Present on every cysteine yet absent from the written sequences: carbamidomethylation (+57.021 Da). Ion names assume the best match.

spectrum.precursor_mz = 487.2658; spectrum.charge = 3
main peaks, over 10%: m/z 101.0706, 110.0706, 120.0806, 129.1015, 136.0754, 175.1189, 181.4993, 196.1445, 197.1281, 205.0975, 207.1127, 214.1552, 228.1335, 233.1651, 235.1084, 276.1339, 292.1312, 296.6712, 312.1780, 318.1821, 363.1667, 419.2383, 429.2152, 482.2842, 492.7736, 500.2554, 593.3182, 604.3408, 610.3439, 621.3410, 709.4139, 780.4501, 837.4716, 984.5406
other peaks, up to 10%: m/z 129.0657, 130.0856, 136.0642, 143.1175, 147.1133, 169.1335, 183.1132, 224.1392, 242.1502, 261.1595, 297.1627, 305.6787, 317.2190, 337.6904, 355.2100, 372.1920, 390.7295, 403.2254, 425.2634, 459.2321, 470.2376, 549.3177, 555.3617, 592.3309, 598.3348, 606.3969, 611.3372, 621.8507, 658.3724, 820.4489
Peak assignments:
101.0706  imm(Q)
110.0706  imm(H)
120.0806  imm(F)
129.0657  int GA
136.0754  imm(Y)
175.1189  y1
205.0975  int FG
207.1127  a2
214.1552  int QL-CO
228.1335  int VQ
233.1651  int LF-CO
235.1084  b2
242.1502  int QL
261.1595  int LF
276.1339  int FGA
292.1312  int YQ
297.1627  y5-NH3^2+
305.6787  y5^2+
312.1780  y2
318.1821  int LFG
355.2100  y6^2+
363.1667  b3
390.7295  y7^2+
419.2383  y8^2+
425.2634  y3
482.2842  y4
492.7736  y9^2+
549.3177  y10^2+
593.3182  y5-NH3
610.3439  y5
709.4139  y6
780.4501  y7
820.4489  y8-NH3
837.4716  y8
984.5406  y9
Likeliest peptide: AYQLFGAVQGLHR
Confidence in the match: confident
Formula: C67H102N20O17
Monoisotopic mass: 1458.7732 Da
Precursor mass error: +1.6 ppm
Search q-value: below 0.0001
From protein: Uncharacterized protein (TGME49_266435, S8G7E2)

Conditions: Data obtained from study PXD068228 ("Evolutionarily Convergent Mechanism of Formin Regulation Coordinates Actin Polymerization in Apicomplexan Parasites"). Sample from Toxoplasma gondii ME49. Recorded for this sample: strain: ME49; extract: in-gel tryptic digest. Protease for the digest: trypsin. The instrument in this experiment was Orbitrap Eclipse.